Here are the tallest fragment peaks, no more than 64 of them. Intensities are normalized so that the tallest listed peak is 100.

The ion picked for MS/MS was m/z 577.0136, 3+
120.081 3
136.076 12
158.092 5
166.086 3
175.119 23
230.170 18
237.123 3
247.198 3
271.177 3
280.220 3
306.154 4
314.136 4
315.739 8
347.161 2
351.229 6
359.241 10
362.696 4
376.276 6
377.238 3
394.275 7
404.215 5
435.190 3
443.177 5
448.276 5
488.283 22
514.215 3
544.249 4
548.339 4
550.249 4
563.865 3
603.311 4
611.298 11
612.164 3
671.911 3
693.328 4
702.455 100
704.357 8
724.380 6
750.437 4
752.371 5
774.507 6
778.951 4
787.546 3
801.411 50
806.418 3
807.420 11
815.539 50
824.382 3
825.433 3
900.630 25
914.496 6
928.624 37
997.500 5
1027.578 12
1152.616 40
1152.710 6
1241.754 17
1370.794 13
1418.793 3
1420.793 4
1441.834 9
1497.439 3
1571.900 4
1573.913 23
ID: (tmt)-K(tmt)DLIPTDEALR
Confidence: 0.99
Chemical formula: C71[13C]8H135N17[15N]2O23
Precursor error: +0.1 ppm
Bond coverage: 9 of 10
Species: Canis lupus
Peaks accounted for:
702.455  b2+
815.539  b3+
801.411  y7+
928.624  b4+
900.630  a4+
175.119  y1+
488.283  y4+
230.170  tag ion
1241.754  b7+
1370.794  b8+
1027.578  y9+
359.241  y3+
1441.834  b9+
704.357  y6+
914.496  y8+
443.177  int PTDE
158.092  y1-NH3+
603.311  y5+
314.136  int PTD
787.546  a3+
563.865  b6++
514.215  int PTDEA
271.177  y2-NH3+

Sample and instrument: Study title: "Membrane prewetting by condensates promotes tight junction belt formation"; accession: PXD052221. Sample source (organism): Canis lupus familiaris. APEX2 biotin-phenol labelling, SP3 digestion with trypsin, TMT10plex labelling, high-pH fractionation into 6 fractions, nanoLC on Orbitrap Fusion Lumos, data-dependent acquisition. Sample conditions: strain: MDCK-II. Protein cleavage by trypsin. These spectra were measured on Orbitrap Fusion Lumos.